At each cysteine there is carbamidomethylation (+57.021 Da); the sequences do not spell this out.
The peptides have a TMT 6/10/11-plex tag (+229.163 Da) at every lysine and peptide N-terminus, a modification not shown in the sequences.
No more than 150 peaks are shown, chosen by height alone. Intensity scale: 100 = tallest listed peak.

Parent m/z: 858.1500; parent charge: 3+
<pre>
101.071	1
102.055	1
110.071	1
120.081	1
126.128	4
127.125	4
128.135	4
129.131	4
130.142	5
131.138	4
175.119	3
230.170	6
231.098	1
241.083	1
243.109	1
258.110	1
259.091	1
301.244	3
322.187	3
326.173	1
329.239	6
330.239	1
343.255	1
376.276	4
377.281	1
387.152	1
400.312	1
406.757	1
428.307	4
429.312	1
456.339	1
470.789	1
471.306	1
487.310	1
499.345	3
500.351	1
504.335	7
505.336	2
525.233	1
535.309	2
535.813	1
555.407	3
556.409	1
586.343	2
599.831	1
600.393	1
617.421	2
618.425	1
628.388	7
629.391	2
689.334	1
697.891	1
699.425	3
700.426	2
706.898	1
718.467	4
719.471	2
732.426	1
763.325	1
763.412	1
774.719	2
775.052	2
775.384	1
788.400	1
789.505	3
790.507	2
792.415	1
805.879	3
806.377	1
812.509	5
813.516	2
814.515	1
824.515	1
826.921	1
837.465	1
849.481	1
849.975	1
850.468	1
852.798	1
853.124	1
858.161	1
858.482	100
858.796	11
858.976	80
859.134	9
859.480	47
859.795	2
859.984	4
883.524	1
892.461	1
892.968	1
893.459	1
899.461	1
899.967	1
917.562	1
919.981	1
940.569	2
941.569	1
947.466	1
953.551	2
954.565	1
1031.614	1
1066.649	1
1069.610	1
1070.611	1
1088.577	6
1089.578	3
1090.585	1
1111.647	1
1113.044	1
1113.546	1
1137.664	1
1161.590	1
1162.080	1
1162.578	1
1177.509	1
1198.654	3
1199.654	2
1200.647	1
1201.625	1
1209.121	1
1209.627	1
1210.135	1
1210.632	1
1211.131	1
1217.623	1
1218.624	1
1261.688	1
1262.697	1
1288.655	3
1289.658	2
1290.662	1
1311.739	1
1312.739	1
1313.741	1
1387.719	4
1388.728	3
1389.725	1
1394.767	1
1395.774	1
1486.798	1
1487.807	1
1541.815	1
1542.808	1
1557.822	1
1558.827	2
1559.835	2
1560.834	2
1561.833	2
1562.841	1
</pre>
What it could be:
1. QIDLLQEEITENQATIQK, 95%
PTMs: only the fixed ones; Molecular formula: C106[13C]8H192N26[15N]2O38; Calculated mass: 2571.4161 Da; Bonds covered: 14 of 17; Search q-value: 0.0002; From protein: Golgin B1 (Golgb1, G3V6A8); Residues whose order the peaks leave open: Q1-D3, T10-E11
Fragment assignments: y2 (504.335) | cleaved tag (230.170) | tag reporter (130.142) | b5 (812.509) | tag reporter (131.138) | tag reporter (126.128) | y4 (718.467) | tag reporter (127.125) | y1 (376.276) | tag reporter (128.135) | tag reporter (129.131) | y5 (789.505) | b4 (699.425) | b8 (1198.654) | b6 (940.569) | y3 (617.421) | b8 M+1 (1199.654) | b5 M+1 (813.516) | y2 M+1 (505.336) | b3 (586.343) | b4 M+1 (700.426) | y4 M+1 (719.471) | y5 M+1 (790.507) | b7 (1069.610) | b9 (1311.739) | b6 M+1 (941.569) | y7 (1031.614) | b10-18 (1394.767) | b9 M+1 (1312.739) | b8 M+2 (1200.647) | Imm-Q (101.071) | y3 M+1 (618.425) | b10-18 M+1 (1395.774) | y2-17 (487.310) | b7 M+1 (1070.611) | b5 M+2 (814.515) | b11 (1541.815) | y3-17 (600.393) | y11-17 (1486.798) | y11-17 M+1 (1487.807) | Imm-E (102.055) | y1 M+1 (377.281) | QEE internal (387.152) | y9 (1261.688) | b9 M+2 (1313.741) | b11 M+1 (1542.808) | y9 M+1 (1262.697) | y6 (917.562)

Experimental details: Derived from Rattus norvegicus. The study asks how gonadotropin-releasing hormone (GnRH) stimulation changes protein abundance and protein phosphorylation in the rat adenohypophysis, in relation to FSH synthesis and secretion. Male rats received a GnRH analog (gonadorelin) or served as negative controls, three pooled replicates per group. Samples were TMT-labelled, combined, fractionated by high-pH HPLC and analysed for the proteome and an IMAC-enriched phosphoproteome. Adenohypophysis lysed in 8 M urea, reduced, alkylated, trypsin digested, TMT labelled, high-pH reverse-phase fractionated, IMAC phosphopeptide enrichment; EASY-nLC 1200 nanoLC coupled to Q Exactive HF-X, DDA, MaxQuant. Sample details: material: adenohypophysis; multiplexed conditions: negative control and GnRH (gonadorelin) treated. The enzyme used for digestion was trypsin. Fragmentation was done with HCD.